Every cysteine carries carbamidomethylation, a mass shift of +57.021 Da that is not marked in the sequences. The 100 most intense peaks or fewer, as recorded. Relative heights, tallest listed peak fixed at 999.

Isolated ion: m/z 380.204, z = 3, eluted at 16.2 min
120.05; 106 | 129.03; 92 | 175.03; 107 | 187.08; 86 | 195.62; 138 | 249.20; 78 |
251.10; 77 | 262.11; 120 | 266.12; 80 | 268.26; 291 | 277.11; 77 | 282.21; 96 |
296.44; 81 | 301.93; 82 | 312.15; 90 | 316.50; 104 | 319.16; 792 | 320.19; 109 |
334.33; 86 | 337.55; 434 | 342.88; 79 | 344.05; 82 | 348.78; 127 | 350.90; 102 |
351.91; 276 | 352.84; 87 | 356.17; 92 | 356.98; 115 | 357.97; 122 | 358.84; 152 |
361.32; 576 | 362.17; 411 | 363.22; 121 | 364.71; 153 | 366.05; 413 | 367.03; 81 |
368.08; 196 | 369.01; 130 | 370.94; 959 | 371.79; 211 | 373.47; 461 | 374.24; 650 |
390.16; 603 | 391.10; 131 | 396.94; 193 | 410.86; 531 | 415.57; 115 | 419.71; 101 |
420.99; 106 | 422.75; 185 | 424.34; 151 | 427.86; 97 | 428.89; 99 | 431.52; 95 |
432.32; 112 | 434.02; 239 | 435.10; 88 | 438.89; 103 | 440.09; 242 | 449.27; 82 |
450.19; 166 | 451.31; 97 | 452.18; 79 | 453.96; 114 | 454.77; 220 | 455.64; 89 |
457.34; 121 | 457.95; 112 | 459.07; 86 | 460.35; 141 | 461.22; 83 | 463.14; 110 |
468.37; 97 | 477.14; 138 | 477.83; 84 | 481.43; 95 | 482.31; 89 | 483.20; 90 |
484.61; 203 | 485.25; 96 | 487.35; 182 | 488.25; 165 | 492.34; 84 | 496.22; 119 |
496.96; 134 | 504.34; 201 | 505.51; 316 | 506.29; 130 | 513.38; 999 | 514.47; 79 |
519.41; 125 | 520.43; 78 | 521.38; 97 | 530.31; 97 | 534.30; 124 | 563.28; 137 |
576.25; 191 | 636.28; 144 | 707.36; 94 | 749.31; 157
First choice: LGAHLAGEAGSR
Match probability: 99%
Mods: none | Molecular formula: C47H79N17O16 | Monoisotopic mass: 1137.5891 Da | Backbone bonds with an ion: 8 of 11 | Neutral mass: 1137.590 Da | Order taken from the database: G2-A3, H4-L5, G7-E8
Peak labels: 175.03 (y1) | 262.11 (y2) | 282.21 (b6^2) | 319.16 (y3) | 342.88 (y11^3) | 374.24 (p-18^3) | 390.16 (y4) | 391.10 (y4 M+1) | 410.86 (b9^2) | 449.27 (y9^2) | 492.34 (b5) | 513.38 (y11^2) | 563.28 (b6) | 576.25 (y6) | 749.31 (b8)

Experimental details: The peptide ions were fragmented by CID; the mass spectrometer was Orbitrap Fusion ETD. The fragment scans are low resolution (about ±0.5 m/z). These are synthetic peptides, not a digest.